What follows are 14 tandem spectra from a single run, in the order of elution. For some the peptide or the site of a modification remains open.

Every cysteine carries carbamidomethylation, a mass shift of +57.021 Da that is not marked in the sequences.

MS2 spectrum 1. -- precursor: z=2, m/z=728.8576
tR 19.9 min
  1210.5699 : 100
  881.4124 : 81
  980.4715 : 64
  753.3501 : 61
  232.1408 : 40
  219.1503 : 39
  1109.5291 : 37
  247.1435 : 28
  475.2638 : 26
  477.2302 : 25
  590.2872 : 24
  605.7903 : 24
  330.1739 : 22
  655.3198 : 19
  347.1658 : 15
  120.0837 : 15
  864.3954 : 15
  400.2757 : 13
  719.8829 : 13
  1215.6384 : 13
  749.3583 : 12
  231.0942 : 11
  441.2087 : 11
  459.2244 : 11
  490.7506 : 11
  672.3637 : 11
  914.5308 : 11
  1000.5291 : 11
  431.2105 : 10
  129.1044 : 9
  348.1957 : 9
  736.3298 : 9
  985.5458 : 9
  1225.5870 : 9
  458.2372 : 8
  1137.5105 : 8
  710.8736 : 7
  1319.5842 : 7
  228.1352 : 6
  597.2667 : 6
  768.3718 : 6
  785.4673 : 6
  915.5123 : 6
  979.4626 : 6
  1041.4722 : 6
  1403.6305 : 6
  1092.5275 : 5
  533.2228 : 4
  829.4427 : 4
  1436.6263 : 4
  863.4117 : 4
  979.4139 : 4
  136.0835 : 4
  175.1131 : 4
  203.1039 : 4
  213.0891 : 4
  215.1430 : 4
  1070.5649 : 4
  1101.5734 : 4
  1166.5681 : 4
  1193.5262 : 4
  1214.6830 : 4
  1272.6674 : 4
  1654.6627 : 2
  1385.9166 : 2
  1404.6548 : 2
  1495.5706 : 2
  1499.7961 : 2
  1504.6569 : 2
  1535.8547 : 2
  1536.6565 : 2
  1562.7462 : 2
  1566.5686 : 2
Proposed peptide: FVTEVQYDKDGR
Estimated confidence: confident, 99%
Monoisotopic mass: 1455.6994 Da | Measured neutral mass: 1455.701 Da | Residues the ladder does not order: G11-R12
Interpreted peaks: y2 +GR 232.14, y3 +D 347.17, y4 +K 475.26, y5 +D 590.29, y6 +Y 753.35, y7 +Q 881.41, y7^2 441.21, y8 +V 980.47, y8^2 490.75, y9 +E 1109.53, y10 +T 1210.57, y10^2 605.79, y11^2 +V 655.32, b2 +FV 247.14, b3 +T 348.20, b4 +E 477.23, b10 1225.59, y4-NH3 458.24, y6-NH3 736.33, y7-H2O 863.41, y7-NH3 864.40, y10-NH3 1193.53, y10-NH3^2 597.27, b4-H2O 459.22, b9-H2O 1092.53, a2 219.15, internal VQ 228.14, immonium F 120.08

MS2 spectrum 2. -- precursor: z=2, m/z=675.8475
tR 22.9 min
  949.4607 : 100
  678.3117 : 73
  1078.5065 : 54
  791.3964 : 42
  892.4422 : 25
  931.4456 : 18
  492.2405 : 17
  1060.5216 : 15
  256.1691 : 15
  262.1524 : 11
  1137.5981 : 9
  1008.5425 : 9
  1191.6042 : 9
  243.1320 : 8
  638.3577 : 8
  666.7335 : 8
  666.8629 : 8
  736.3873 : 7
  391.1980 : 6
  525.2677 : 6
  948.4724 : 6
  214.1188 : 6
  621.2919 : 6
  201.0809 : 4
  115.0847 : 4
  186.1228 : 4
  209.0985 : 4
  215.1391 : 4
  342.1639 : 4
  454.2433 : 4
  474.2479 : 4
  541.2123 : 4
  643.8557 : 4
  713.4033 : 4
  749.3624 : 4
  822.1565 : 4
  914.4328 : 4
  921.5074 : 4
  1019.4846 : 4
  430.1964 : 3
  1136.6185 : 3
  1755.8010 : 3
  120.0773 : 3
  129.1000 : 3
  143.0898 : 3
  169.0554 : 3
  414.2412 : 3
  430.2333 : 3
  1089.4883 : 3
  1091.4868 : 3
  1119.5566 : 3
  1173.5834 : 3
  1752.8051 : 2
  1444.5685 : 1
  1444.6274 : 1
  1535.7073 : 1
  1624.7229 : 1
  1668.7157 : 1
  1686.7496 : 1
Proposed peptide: NVESEDAKAFIK
Estimated confidence: fairly confident, 90%
Monoisotopic mass: 1349.6827 Da | Measured neutral mass: 1349.680 Da | Residues the ladder does not order: N1-V2, E5-F10, I11-K12
Interpreted peaks: y8 921.51, y9 +S 1008.54, y10 +E 1137.60, b2 +NV 214.12, b4 +ES 430.20, b10 1091.49, y10-H2O 1119.56, a2 186.12

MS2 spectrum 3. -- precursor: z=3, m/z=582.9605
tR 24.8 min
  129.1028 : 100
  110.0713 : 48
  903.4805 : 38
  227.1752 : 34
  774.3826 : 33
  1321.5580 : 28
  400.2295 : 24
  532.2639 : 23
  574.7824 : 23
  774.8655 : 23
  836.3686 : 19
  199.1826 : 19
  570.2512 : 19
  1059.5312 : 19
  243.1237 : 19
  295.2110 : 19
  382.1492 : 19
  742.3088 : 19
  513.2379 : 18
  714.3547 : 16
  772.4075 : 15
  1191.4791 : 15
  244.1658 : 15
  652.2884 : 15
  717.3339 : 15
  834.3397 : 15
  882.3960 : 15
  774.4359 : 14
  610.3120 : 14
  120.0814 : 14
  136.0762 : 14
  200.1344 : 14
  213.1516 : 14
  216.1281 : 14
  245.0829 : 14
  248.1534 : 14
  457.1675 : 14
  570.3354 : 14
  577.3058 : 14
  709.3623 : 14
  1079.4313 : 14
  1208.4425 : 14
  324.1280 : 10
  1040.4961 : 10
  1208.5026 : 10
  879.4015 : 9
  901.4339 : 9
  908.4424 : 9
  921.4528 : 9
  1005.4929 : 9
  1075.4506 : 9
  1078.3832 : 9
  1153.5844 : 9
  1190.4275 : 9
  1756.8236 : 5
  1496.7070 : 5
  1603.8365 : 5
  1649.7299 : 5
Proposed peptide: AKILLENEHEGHEDL
Estimated confidence: confident, 99%
Monoisotopic mass: 1745.8584 Da | Measured neutral mass: 1745.860 Da | Residues the ladder does not order: A1-K2, N7-E8, H9-E10, H12-L15
Interpreted peaks: y4 513.24, y5 +G 570.25, y7 +HE 836.37, y9 +NE 1079.43, y10 +E 1208.50, y11 +L 1321.56, y13^2 +IL 774.38, y10-NH3 1191.48, y11-H2O^2 652.29, b3-H2O 295.21, immonium H 110.07

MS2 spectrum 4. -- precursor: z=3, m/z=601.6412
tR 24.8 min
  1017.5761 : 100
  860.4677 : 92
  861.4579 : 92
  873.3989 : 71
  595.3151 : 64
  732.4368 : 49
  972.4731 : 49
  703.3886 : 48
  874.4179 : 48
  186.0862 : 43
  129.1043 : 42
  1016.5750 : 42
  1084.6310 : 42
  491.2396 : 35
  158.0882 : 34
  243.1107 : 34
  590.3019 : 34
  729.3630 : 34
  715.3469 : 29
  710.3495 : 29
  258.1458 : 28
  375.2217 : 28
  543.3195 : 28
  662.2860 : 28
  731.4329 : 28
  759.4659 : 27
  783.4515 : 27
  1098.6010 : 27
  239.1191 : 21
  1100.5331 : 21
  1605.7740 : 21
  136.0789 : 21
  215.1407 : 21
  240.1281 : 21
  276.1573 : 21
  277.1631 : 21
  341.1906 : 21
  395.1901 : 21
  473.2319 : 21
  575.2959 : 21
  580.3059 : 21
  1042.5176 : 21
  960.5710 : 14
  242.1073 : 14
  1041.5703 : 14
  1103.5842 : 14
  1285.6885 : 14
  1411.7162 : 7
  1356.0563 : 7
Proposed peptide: VPHNAAIQVYDYREK
Estimated confidence: tentative, 50%
Close rivals: VPHNAALQVYDYREK [tentative, 50%]
Measured neutral mass: 1801.902 Da
Interpreted peaks (first sequence): y2 +EK 276.16, y4 +YR 595.32, y5 +D 710.35, y6 +Y 873.40, y7 +V 972.47, y8 +Q 1100.53, b6 590.30, b7 +I 703.39, y2-H2O 258.15

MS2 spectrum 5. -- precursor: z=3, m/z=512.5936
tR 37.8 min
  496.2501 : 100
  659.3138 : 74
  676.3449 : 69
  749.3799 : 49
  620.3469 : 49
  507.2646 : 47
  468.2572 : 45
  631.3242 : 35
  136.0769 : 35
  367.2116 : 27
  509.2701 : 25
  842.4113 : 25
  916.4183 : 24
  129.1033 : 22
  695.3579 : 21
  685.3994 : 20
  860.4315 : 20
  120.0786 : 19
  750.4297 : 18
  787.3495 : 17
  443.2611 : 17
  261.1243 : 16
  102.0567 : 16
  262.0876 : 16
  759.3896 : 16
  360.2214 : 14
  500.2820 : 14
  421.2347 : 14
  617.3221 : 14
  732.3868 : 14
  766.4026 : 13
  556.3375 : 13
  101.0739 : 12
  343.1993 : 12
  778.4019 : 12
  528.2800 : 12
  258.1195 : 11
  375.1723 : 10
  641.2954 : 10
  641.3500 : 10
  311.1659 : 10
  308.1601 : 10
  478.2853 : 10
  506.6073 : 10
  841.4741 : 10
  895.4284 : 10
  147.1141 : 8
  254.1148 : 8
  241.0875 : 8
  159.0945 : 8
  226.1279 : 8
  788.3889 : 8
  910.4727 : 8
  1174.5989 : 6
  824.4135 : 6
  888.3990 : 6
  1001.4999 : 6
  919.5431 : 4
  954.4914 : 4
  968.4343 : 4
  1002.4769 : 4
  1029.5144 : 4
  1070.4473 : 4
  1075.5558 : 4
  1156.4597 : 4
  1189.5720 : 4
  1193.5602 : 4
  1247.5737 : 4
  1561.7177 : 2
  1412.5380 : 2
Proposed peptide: (pyro)-QVREYQELM(ox)NVK
Estimated confidence: fairly confident, 90%
Monoisotopic mass: 1534.7450 Da | Measured neutral mass: 1534.759 Da | Residues the ladder does not order: Q1-R3, N10-V11
Interpreted peaks: y1 +K 147.11, y3 +NV 360.22, y4 +M(ox) 507.26, y5 +L 620.35, y6 +E 749.38, b3 +(pyro)-QVR 367.21, b4 +E 496.25, b5 +Y 659.31, b7 +QE 916.42, b8 +L 1029.51, y1-H2O 129.10, y3-NH3 343.20, y4-CH4SO 443.26, y7-NH3 860.43, b5-H2O 641.30, a4 468.26, a5 631.32, internal LM(ox)N 375.17, immonium E 102.06, immonium Y 136.08

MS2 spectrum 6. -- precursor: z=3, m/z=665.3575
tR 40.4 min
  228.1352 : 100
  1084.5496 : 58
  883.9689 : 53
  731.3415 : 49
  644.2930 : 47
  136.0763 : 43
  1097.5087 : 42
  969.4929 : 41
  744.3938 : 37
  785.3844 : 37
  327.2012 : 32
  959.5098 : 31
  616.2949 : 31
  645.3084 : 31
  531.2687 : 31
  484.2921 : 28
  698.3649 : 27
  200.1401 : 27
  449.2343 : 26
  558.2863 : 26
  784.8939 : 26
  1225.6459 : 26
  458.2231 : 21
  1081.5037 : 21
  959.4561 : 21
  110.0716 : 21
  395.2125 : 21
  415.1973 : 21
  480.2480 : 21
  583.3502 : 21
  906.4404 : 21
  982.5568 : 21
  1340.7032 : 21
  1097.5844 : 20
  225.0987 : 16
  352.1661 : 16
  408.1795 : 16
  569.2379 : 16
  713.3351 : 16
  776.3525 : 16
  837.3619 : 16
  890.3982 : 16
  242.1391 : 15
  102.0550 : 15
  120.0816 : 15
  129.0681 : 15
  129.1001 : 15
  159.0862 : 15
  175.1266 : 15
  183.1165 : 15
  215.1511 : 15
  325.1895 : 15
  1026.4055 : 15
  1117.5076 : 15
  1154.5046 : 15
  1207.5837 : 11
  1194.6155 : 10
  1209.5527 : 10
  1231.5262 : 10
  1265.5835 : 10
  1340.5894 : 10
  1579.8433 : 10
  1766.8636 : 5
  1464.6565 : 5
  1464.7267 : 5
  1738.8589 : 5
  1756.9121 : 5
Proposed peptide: VQVVEVDKDGNIDVSHLK
Estimated confidence: fairly confident, 90%
Monoisotopic mass: 1993.0480 Da | Measured neutral mass: 1993.051 Da | Residues the ladder does not order: V1-Q2, E5-V6, K8-D13, S15-K18
Interpreted peaks: y4 484.29, y5 +V 583.35, y11 1225.65, y12 +D 1340.70, y14^2 +EV 784.89, y16^2 +VV 883.97, b2 +VQ 228.14, b3 +V 327.20, a2 200.14, internal VDKD 458.22, immonium E 102.06, immonium H 110.07

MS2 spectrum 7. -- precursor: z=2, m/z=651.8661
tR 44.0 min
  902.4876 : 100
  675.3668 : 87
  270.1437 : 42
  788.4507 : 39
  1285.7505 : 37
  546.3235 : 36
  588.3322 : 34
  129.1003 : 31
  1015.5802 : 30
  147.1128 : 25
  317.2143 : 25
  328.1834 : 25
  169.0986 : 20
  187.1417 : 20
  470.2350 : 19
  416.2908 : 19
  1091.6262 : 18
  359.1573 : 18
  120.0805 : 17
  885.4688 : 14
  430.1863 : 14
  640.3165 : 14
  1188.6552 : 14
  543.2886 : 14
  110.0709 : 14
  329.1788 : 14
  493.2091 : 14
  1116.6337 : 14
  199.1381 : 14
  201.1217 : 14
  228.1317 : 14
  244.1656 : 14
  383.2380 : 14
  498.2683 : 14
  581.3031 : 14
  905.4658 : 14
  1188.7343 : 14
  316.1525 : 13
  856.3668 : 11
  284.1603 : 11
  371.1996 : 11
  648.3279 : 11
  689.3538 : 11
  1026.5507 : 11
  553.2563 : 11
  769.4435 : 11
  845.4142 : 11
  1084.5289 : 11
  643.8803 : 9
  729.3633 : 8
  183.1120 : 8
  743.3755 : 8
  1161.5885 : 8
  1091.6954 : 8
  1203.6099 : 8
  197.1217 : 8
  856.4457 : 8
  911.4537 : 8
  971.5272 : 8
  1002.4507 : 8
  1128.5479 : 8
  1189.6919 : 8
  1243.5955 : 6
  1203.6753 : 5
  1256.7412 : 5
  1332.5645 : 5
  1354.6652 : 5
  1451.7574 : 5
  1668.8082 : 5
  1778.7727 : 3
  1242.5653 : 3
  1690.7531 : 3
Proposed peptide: VSTLNISGDVAVK
Estimated confidence: confident, 99%
Monoisotopic mass: 1301.7191 Da | From protein: Uncharacterized protein lgals4 isoform X3 (lgals4, A0A9R0BDJ3) | Measured neutral mass: 1301.718 Da | Residues the ladder does not order: G8-D9, A11-V12
Interpreted peaks: y1 +K 147.11, y3 +AV 317.21, y4 +V 416.29, y6 +GD 588.33, y7 +S 675.37, y8 +I 788.45, y9 +N 902.49, y10 +L 1015.58, y11 +T 1116.63, y12 +S 1203.68, y7-H2O^2 329.18, y9-NH3 885.47, b2-H2O 169.10, b3-H2O 270.14, internal SGDV 359.16

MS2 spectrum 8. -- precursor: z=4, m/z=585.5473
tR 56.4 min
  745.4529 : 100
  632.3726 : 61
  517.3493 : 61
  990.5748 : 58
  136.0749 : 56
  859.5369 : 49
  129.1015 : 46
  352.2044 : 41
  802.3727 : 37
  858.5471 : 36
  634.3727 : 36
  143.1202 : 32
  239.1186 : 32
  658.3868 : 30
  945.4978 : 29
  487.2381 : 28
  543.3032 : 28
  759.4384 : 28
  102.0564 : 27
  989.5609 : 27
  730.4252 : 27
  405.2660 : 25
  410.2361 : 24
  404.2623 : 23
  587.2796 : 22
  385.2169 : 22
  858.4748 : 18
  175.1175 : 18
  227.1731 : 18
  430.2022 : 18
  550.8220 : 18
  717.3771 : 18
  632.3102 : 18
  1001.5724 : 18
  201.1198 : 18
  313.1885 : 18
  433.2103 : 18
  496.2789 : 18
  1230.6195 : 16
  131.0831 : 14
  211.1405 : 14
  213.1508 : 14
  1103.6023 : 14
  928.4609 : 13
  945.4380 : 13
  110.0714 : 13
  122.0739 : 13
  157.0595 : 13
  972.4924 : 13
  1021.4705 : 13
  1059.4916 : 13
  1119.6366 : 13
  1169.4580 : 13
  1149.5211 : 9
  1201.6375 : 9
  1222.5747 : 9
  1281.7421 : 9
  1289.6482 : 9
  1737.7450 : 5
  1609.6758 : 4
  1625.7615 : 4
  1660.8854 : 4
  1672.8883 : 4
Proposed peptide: SDLDRQSQEYQMLLDIKTR
Estimated confidence: fairly confident, 90%
Monoisotopic mass: 2338.1587 Da | Measured neutral mass: 2338.160 Da | Residues the ladder does not order: S1-R5, Q6-S7, Q8-M12, K17-T18
Interpreted peaks: y1 +R 175.12, y3 +KT 404.26, y4 +I 517.35, y5 +D 632.37, y6 +L 745.45, y7 +L 858.55, b5 587.28, b7 +QS 802.37, internal LDR 385.22, immonium E 102.06, immonium Y 136.07

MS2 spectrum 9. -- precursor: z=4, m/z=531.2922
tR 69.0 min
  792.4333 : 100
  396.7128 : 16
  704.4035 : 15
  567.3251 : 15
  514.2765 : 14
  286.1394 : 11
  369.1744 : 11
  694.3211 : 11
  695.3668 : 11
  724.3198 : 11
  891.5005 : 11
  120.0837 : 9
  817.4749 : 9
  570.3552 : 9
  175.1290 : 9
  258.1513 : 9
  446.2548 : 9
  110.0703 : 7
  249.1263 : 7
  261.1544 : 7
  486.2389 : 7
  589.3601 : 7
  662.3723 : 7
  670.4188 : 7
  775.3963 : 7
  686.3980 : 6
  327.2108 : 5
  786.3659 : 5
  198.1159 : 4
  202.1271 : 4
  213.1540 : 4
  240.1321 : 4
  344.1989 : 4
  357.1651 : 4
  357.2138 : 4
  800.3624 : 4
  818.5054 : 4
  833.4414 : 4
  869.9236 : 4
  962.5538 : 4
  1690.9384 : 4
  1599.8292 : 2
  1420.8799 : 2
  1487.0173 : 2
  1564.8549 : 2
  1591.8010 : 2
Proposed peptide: FKSILDLEDGLVPQTYKR
Estimated confidence: fairly confident, 90%
Monoisotopic mass: 2121.1470 Da | Measured neutral mass: 2121.140 Da | Residues the ladder does not order: F1-L5, E8-L11, P13-Q14, T15-R18
Interpreted peaks: y4 567.33, y6 +PQ 792.43, y7 +V 891.50, y7^2 446.25, b5 589.36, b6 +D 704.40, b7 +L 817.47, y6-NH3 775.40, b6-H2O 686.40, internal DGL 286.14, immonium F 120.08

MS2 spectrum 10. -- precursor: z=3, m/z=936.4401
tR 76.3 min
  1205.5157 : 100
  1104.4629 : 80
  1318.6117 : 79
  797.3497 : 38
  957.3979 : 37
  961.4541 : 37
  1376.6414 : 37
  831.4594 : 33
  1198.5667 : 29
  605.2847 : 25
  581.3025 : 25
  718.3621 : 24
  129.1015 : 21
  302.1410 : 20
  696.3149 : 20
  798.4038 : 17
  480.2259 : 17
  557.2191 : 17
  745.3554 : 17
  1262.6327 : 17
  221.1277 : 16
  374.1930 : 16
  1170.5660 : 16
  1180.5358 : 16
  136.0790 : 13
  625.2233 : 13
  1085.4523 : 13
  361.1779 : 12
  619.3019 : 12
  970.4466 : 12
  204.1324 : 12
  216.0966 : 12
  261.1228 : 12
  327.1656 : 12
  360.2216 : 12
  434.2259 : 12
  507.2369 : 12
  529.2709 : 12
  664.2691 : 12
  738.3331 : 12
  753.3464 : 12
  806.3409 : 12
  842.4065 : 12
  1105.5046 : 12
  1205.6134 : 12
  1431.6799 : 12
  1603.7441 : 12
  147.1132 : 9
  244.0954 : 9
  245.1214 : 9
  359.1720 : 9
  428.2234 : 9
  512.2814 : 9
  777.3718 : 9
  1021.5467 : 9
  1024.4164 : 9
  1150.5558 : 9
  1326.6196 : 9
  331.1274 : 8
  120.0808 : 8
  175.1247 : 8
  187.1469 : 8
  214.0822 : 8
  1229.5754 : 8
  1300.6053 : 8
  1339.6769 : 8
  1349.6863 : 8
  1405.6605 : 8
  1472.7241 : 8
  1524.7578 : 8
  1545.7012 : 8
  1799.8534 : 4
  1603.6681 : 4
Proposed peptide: YKPENSEITAENIITFCTDFTEGK
Estimated confidence: confident, 98%
Monoisotopic mass: 2806.3007 Da | Measured neutral mass: 2806.298 Da | Residues the ladder does not order: Y1-I8, T9-E11, C17-T18, T21-E22
Interpreted peaks: y1 +K 147.11, y2 +G 204.13, y4 +TE 434.23, y5 +F 581.30, y6 +D 696.31, y8 +CT 957.40, y9 +F 1104.46, y10 +T 1205.52, y11 +I 1318.61, y12 +I 1431.68, y13 +N 1545.70, b8 961.45, b12 1376.64, b13^2 +I 745.36, y1-H2O 129.10, y11-H2O 1300.61, b19-NH3^2 1105.50, b21-NH3^2 1229.58, internal ENS 331.13, internal PENSE 557.22, immonium F 120.08

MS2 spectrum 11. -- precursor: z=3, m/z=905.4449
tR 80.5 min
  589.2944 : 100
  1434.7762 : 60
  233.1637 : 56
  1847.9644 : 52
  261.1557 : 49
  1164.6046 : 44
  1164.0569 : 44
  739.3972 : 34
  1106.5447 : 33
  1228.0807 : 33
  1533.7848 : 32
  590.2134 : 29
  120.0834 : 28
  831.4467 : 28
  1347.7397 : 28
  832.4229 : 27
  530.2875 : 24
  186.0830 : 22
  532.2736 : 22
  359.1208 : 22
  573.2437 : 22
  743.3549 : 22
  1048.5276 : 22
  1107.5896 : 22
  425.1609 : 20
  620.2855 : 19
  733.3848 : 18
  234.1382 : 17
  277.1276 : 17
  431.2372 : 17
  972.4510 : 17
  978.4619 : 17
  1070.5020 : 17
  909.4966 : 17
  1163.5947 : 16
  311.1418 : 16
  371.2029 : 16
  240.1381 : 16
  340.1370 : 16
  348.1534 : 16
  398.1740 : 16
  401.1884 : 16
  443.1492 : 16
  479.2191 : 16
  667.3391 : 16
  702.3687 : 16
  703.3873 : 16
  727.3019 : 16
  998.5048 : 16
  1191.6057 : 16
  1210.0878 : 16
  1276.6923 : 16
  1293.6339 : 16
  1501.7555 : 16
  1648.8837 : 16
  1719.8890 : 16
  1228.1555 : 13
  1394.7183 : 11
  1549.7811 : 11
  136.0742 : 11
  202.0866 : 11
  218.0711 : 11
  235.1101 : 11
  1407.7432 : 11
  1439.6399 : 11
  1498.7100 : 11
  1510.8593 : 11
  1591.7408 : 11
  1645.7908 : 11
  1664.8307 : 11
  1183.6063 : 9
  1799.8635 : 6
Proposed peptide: LFQDDTFEANVSALGFKELGPNSSK
Estimated confidence: fairly confident, 90%
Monoisotopic mass: 2713.3235 Da | Measured neutral mass: 2713.313 Da | Residues the ladder does not order: L1-F2, Q3-D5, T6-F7, E8-V11, G15-E18, P21-K25
Interpreted peaks: y5 532.27, y6 +G 589.29, y7 +L 702.37, y11 1163.59, y12 +L 1276.69, y13 +A 1347.74, y14 +S 1434.78, y18 1847.96, y20^2 +TF 1048.53, b2 +LF 261.16, b3-H2O 371.20, b15-NH3 1591.74, a2 233.16, internal FEA 348.15, internal QDD 359.12, immonium F 120.08

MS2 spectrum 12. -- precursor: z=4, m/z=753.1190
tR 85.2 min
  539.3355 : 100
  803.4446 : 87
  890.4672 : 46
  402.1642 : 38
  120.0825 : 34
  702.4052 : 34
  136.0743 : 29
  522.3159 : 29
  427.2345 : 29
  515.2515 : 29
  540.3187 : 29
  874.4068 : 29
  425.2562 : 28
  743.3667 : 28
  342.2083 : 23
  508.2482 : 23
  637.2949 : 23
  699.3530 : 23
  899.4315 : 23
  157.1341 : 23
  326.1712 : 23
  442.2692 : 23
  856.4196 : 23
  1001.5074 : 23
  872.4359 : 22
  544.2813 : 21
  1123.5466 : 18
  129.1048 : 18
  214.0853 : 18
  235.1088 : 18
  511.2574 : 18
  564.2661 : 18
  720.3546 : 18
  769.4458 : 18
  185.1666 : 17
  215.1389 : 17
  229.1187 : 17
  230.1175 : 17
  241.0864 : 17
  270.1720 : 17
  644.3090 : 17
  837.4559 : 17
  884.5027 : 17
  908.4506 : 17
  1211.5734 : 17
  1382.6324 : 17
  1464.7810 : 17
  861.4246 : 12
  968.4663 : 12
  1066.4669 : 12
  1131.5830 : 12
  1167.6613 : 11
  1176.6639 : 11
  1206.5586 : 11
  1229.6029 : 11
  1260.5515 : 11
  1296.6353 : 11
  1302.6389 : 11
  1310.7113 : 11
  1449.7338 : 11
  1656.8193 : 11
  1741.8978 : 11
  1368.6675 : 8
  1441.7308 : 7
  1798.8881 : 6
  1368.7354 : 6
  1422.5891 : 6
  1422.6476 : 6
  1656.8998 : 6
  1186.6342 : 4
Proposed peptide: SGDAAIVEMIPGKPMCVESFSTYPPLGR
Estimated confidence: fairly confident, 90%
Monoisotopic mass: 3008.4446 Da | Measured neutral mass: 3008.447 Da | Residues the ladder does not order: S1-A5, V7-E8, I10-F20, P24-R28
Interpreted peaks: y5 539.34, y5^2 270.17, y6 +Y 702.41, y7 +T 803.44, y8 +S 890.47, b5 402.16, b6 +I 515.25, b8 +VE 743.37, b9 +M 874.41, y4-NH3 425.26, y5-NH3 522.32, b12-H2O 1123.55, internal IVE 342.21, immonium F 120.08, immonium Y 136.07

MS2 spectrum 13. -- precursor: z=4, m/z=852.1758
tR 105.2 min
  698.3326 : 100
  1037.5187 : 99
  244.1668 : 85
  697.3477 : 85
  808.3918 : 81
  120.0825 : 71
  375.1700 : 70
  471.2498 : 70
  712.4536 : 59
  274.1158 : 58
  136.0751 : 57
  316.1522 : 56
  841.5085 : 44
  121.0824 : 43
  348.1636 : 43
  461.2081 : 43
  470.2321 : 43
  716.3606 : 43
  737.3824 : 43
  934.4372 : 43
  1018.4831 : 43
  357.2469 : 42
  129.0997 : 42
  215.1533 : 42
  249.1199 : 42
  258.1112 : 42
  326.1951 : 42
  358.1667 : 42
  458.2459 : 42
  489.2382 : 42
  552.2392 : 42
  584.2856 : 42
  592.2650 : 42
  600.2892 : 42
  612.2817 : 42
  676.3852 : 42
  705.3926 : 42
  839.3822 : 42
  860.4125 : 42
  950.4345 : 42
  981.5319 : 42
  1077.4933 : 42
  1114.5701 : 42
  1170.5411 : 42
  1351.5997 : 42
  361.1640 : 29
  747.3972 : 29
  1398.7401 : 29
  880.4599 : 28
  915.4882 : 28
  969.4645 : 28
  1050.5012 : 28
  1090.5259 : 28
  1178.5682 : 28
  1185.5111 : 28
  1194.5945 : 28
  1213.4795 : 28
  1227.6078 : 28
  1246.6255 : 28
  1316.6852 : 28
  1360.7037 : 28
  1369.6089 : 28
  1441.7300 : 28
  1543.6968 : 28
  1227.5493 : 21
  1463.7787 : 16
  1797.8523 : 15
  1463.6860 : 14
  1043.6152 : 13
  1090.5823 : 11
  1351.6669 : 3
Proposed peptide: QISASDLFSSAAFGGKDLM(ox)FSDATTELIELPK
Estimated confidence: fairly confident, 90%
Monoisotopic mass: 3404.6698 Da | Measured neutral mass: 3404.674 Da | Residues the ladder does not order: Q1-A12, F13-M19, S21-A23, L27-E29, P31-K32
Interpreted peaks: y2 +PK 244.17, y3 +L 357.25, y6 +LIE 712.45, y7 +E 841.51, y9 +TT 1043.62, y12 +SDA 1316.69, y13 +F 1463.78, y20^2 1114.57, b12 1178.57, b5-NH3 470.23, b7-H2O 697.35, b7-NH3 698.33, b10-H2O 1018.48, b11-NH3 1090.53, internal SDL 316.15, immonium F 120.08

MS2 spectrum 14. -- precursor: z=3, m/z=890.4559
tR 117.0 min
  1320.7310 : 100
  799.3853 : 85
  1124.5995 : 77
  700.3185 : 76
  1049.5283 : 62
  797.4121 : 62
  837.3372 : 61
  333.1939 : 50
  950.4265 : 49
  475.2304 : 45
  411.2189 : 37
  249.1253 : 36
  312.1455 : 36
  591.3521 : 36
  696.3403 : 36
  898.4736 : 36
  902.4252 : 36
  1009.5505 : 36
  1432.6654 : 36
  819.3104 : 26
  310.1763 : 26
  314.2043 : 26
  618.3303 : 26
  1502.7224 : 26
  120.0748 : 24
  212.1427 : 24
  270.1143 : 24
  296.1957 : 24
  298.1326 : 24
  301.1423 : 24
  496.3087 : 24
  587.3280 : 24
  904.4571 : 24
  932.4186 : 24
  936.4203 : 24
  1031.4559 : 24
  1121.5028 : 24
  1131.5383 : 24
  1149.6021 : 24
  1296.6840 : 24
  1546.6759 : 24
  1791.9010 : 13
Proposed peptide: YSPDCTLIVVSNPVDVLTYVTWK
Estimated confidence: fairly confident, 90%
Monoisotopic mass: 2668.3458 Da | Measured neutral mass: 2668.346 Da | Residues the ladder does not order: Y1-L7, V9-N12, P13-V14, D15-L17, T18-T21, W22-K23
Interpreted peaks: y2 +WK 333.19, y6 797.41, y9 +DVL 1124.60, y11 +PV 1320.73, b7 837.34, b8 +I 950.43, b8-H2O 932.42, internal VLT-H2O 296.20, internal VLT 314.20

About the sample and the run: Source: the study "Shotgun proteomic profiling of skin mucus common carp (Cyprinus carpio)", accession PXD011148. The origin of the sample is Cyprinus carpio. The study examines how common carp skin mucus proteins change after exposure to the ciliate parasite Ichthyophthirius multifiliis. Fish were exposed by cohabitation with naturally infected gourami, and their skin mucus was sampled at 1 and 9 days post-exposure, alongside non-exposed controls (3 fish per group). The protease here was trypsin. The mass spectrometer was TripleTOF 5600.